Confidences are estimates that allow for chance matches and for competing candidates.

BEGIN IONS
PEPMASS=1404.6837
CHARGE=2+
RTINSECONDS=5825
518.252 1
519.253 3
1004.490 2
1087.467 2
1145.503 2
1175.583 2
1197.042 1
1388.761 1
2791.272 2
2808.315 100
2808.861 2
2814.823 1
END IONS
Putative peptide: FVSSSSSGAYGGGYGGVLTASDGLLAGNEK
Estimated confidence: low, 60%
Other possibilities: n/a
Observed mass: 2807.353 Da
Fragment annotation: 518.252 y5, 1087.467 b12, 1175.583 y12, 2808.315 precursor

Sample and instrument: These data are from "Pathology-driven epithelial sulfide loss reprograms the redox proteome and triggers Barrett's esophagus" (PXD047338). The specimen is from Homo sapiens. The enzyme used for digestion was trypsin. The instrument in this experiment was timsTOF Pro 2.